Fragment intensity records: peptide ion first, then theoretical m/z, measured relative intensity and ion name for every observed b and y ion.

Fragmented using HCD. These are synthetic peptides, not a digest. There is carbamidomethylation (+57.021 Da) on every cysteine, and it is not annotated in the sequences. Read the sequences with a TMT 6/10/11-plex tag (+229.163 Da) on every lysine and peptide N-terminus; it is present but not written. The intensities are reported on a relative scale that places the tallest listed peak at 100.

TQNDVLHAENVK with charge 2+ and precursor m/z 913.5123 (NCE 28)
331.218/18% = b1
376.276/68% = y1
459.276/13% = b2
475.344/19% = y2
519.282/4% = b7(2+)
554.801/4% = b8(2+)
573.319/13% = b3
589.387/34% = y3
619.322/5% = b9(2+)
676.344/12% = b10(2+)
688.346/100% = b4
718.430/27% = y4
725.878/8% = b11(2+)
748.407/6% = y11(2+)
787.415/43% = b5
789.467/55% = y5
900.499/67% = b6
926.526/62% = y6
1037.558/35% = b7
1039.610/36% = y7
1108.595/15% = b8
1138.678/40% = y8
1237.637/24% = b9
1253.705/7% = y9
1351.680/12% = b10
1367.748/7% = y10
1450.749/17% = b11
1495.807/6% = y11

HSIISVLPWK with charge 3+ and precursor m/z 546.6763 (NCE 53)
184.118/5% = b1(2+)
227.634/13% = b2(2+)
284.176/4% = b3(2+)
330.208/3% = y3(2+)
367.229/52% = b1
376.276/59% = y1
384.234/1% = b5(2+)
454.261/100% = b2
562.355/39% = y2
567.345/45% = b3
659.408/18% = y3
680.429/12% = b4
767.461/7% = b5

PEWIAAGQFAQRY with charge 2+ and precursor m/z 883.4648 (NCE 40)
182.081/6% = y1
327.223/3% = b1
338.182/9% = y2
456.266/100% = b2
466.241/6% = y3
537.278/8% = y4
642.345/60% = b3
684.346/5% = y5
720.357/2% = y12(2+)
755.429/37% = b4
812.405/2% = y6
826.466/33% = b5
869.426/6% = y7
897.503/13% = b6
940.464/8% = y8
954.525/13% = b7
1011.501/19% = y9
1082.583/12% = b8
1124.585/9% = y10
1229.652/3% = b9
1300.689/1% = b10
1310.664/10% = y11
1439.707/3% = y12

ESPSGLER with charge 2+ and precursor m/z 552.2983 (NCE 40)
175.119/100% = y1
304.162/7% = y2
359.213/23% = b1
417.246/8% = y3
446.245/26% = b2
474.267/6% = y4
561.299/4% = y5
630.330/8% = b4
658.352/17% = y6
687.351/43% = b5
745.384/29% = y7
800.435/12% = b6

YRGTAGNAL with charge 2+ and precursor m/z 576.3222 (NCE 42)
132.102/35% = y1
203.139/23% = y2
354.206/3% = b4(2+)
393.234/10% = b1
418.235/19% = b6(2+)
475.256/100% = b7(2+)
510.775/16% = b8(2+)
549.335/6% = b2
707.404/2% = b4
778.441/6% = b5
835.462/22% = b6
949.505/31% = b7

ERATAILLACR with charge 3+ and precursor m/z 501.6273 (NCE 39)
175.119/64% = y1
258.161/36% = b2(2+)
260.139/2% = y4(2+)
293.679/4% = b3(2+)
316.681/3% = y5(2+)
335.150/14% = y2
344.203/13% = b4(2+)
359.213/9% = b1
379.722/30% = b5(2+)
406.187/51% = y3
436.264/59% = b6(2+)
492.806/100% = b7(2+)
515.314/2% = b2
519.271/75% = y4
549.348/48% = b8(2+)
572.835/7% = y10(2+)
584.866/21% = b9(2+)
632.355/57% = y5
664.882/5% = b10(2+)
687.399/4% = b4
745.439/15% = y6
758.436/8% = b5
816.476/9% = y7
871.520/10% = b6
917.524/5% = y8
984.604/10% = b7
988.561/5% = y9
1097.688/1% = b8
1168.725/1% = b9